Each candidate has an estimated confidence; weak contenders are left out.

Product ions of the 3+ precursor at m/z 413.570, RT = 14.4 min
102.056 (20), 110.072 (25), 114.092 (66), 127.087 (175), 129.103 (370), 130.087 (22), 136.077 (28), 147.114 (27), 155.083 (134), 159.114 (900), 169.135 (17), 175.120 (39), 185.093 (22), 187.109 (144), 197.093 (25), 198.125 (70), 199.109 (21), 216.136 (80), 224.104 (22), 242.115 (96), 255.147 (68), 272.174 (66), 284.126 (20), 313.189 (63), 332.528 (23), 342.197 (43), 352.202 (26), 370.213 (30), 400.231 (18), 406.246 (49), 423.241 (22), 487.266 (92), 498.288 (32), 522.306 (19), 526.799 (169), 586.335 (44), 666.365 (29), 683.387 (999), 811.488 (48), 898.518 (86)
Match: SVGPSKPVSQPR
Probability correct: 99%
Lower-ranked matches: none found
Mods: none
Formula: C53H91N17O17
Calculated mass: 1237.6779 Da
Observed mass: 1237.688 Da
Termini: one end was not made by the enzyme
Residues whose order the peaks leave open: S1-V2
Ion assignments:
102.056 20 n/a
110.072 25 n/a
114.092 66 n/a
127.087 175 GP-CO internal
129.103 370 n/a
130.087 22 n/a
136.077 28 n/a
147.114 27 n/a
155.083 134 GP internal
159.114 900 a2+
169.135 17 n/a
175.120 39 y1+
185.093 22 PS internal
187.109 144 b2+
197.093 25 n/a
198.125 70 n/a
199.109 21 n/a
216.136 80 a3+
224.104 22 GPS-H2O internal
242.115 96 GPS internal
255.147 68 y2-NH3+
272.174 66 y2+
284.126 20 n/a
313.189 63 PSK internal
332.528 23 y9+++
342.197 43 y6++
352.202 26 n/a
370.213 30 GPSK internal
400.231 18 y3+
406.246 49 y7++
423.241 22 n/a
487.266 92 y4+
498.288 32 y9++
522.306 19 n/a
526.799 169 y10++
586.335 44 y5+
666.365 29 y6-NH3+
683.387 999 y6+
811.488 48 y7+
898.518 86 y8+

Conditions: Conditions of this sample: run type: standard; material: synthetic tryptic peptide pool. Which instrument and fragmentation? Orbitrap Fusion ETD and HCD. No biological sample was used; the peptides were synthesised.